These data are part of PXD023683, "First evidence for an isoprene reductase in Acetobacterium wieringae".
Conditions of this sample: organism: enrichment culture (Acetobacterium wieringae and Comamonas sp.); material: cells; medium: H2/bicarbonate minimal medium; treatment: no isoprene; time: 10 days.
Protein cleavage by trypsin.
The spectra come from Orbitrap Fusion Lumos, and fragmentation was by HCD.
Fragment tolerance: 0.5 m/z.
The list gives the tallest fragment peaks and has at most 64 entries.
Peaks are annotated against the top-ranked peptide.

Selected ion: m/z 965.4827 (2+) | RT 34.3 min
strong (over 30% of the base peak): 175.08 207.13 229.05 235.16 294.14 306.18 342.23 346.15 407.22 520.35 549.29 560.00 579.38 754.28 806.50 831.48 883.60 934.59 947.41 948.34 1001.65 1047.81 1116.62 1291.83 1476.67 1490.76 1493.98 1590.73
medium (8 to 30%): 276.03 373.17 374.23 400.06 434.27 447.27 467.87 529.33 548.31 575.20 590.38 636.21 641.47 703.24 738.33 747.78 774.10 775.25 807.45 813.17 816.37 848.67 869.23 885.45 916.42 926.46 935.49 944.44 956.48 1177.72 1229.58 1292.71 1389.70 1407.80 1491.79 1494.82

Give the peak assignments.
a2+ at 207.13; b2+ at 235.16; y2+ at 294.14; b3+ at 306.18; y3+ at 407.22; y8++ at 467.87; y4+ at 520.35; y13++ at 747.78; b7+ at 754.28; y7+ at 806.50; y7+ iso1 at 807.45; y14++ at 813.17; y15++ at 848.67; y8+ at 934.59; y8+ iso1 at 935.49; precursor-H2O++ at 956.48; y9+ at 1047.81; y11+ at 1291.83; y11+ iso1 at 1292.71; y12-NH3+ at 1389.70; y13+ at 1493.98; y13+ iso1 at 1494.82

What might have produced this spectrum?
YAAMSDDELKGQTLIFK
Confidence in the match: 99%
Other possibilities: none found

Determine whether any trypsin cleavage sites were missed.
1, on the C-terminal side of K10.